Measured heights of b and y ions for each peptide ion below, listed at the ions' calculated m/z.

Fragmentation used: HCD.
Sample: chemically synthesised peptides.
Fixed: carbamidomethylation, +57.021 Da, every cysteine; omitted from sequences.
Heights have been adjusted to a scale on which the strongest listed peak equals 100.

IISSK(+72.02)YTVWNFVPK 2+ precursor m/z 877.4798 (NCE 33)
147.113   48 y1, 227.175   39 b2, 244.166   100 y2, 314.207   15 b3, 490.302   18 y4, 790.425   27 y6,
990.541   28 y8, 1153.604   22 y9, 1527.784   28 y12

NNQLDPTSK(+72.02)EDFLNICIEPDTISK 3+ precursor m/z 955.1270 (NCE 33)
147.113   37 y1, 229.093   17 b2, 234.145   28 y2, 357.152   48 b3, 448.277   23 y4, 585.263   23 b5,
660.356   100 y6, 789.399   31 y7, 902.483   31 y8, 1140.059   20 y19 2+, 1318.144   21 y22 2+

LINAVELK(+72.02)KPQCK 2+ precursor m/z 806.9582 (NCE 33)
147.113   18 y1, 227.175   56 b2, 341.218   100 b3, 412.255   82 b4, 511.324   15 b5, 640.366   16 b6,
753.451   7 b7, 953.567   8 b8

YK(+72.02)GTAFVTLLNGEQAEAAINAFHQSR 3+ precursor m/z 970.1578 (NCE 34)
175.119   79 y1, 262.151   14 y2, 364.187   79 b2, 390.210   46 y3, 421.208   29 b3, 430.212   10 y7 2+,
527.268   59 y4, 593.293   15 b5, 622.313   9 y11 2+, 674.337   51 y5, 740.361   10 b6, 745.374   37 y6,
839.430   13 b7, 859.417   99 y7, 972.501   64 y8, 1035.522   12 y19 2+, 1043.538   75 y9, 1053.562   13 b9,
1114.575   100 y10, 1243.618   92 y11, 1244.633   40 y23 2+, 1314.655   63 y12, 1442.714   36 y13, 1571.756   14 y14,
1628.778   47 y15, 1742.820   33 y16, 1855.905   13 y17

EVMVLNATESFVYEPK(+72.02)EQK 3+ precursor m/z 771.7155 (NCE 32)
147.113   43 y1, 229.118   41 b2, 275.171   9 y2, 351.195   24 y5 2+, 360.159   10 b3, 404.214   21 y3,
415.716   4 y6 2+, 459.227   17 b4, 497.248   10 y7 2+, 620.316   6 y9 2+, 663.832   8 y10 2+, 701.383   100 y5,
757.391   32 b7, 814.396   5 y13 2+, 830.425   36 y6, 858.439   23 b8, 871.418   12 y14 2+, 987.482   3 b9,
993.489   70 y7, 1074.514   1 b10, 1092.548   24 y18 2+, 1092.557   24 y8, 1239.626   5 y9, 1326.658   7 y10,
1483.714   3 b13, 1556.748   3 y12

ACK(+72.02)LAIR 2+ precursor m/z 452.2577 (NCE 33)
175.119   35 y1, 288.203   12 y2, 336.724   4 y5 2+, 359.240   40 y3, 472.324   83 y4, 672.440   100 y5

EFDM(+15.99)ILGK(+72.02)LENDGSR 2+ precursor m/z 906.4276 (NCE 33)
175.119   14 y1, 277.118   3 b2, 319.172   32 y3, 392.145   6 b3, 434.199   5 y4, 539.181   11 b4,
548.242   12 y5, 652.265   7 b5, 677.285   16 y6, 790.369   27 y7, 990.485   12 y8, 1047.506   100 y9,
1160.591   70 y10, 1273.675   12 y11

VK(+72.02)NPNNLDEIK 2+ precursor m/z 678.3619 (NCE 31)
147.113   46 y1, 260.197   100 y2, 300.192   52 b2, 309.179   4 y5 2+, 366.200   4 y6 2+, 389.239   12 y3,
414.235   22 b3, 471.748   6 y8 2+, 484.246   10 b8 2+, 504.266   18 y4, 511.287   9 b4, 528.770   1 y9 2+,
605.309   1 b10 2+, 617.350   26 y5, 625.330   1 b5, 731.393   15 y6, 739.373   1 b6, 845.436   8 y7,
852.457   8 b7, 942.489   73 y8, 1056.532   53 y9, 1096.527   3 b9, 1256.648   6 y10

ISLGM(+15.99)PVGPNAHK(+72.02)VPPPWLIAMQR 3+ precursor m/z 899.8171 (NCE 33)
175.119   36 y1, 201.123   28 b2, 314.207   14 b3, 371.229   12 b4, 556.308   27 y9 2+, 604.834   24 y10 2+,
714.385   12 b7, 1014.555   32 y8, 1090.594   19 y19 2+, 1111.608   20 y9, 1132.617   18 b21 2+, 1208.661   100 y10,
1307.729   20 y11

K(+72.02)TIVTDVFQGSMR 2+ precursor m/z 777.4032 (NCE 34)
175.119   28 y1, 302.171   49 b2, 306.159   2 y2, 393.191   2 y3, 415.255   34 b3, 450.213   14 y4,
514.324   4 b4, 578.271   9 y5, 725.340   25 y6, 824.408   42 y7, 939.435   27 y8, 1040.483   100 y9,
1139.551   79 y10, 1252.635   53 y11, 1353.683   20 y12

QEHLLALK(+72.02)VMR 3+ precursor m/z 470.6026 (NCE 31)
175.119   100 y1, 198.087   2 b3 2+, 203.118   17 y3 2+, 303.176   20 y4 2+, 306.159   29 y2, 311.171   5 b5 2+,
359.718   5 y5 2+, 395.167   20 b3, 403.232   6 b7 2+, 405.228   64 y3, 503.290   1 b8 2+, 508.251   17 b4,
605.344   54 y4, 621.336   5 b5, 692.373   26 b6, 718.428   21 y5, 789.465   12 y6, 805.457   6 b7,
902.549   3 y7, 1104.641   1 b9